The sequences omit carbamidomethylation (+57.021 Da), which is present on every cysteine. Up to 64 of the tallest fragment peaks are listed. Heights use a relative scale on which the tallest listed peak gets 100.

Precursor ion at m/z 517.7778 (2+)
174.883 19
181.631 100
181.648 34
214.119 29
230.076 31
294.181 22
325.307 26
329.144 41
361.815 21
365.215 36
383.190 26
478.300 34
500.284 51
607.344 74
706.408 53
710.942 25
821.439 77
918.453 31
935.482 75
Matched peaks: 821.439 (y7) | 935.482 (y8) | 607.344 (y5) | 706.408 (y6) | 329.144 (b3) | 365.215 (y3) | 478.300 (y4) | 230.076 (int. ND) | 918.453 (y8-NH3) | 214.119 (b2) | 294.181 (y2)
Ranking: {"VNDVELAFK": "very high"}
PTMs: none | Formula: C47H75N11O15 | Calculated monoisotopic mass: 1033.5444 Da | Precursor mass error: -3.2 ppm | Bonds covered: 7 of 8 | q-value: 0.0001 | From protein: Kinetochore-associated protein MTW1 (MTW1, P39731) | Position in protein: 131-139 | Measured neutral mass: 1033.541 Da

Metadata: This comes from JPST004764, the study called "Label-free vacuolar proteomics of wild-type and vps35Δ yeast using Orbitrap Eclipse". The sample comes from Saccharomyces cerevisiae. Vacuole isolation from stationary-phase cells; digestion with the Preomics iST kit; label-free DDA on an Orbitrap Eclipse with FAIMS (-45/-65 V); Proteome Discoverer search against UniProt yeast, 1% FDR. Sample details: strain: BY4741; material: isolated vacuoles; genotype: vps35 deletion; time: stationary phase. The proteins were cleaved with trypsin. Data were collected with HCD fragmentation on Orbitrap Eclipse.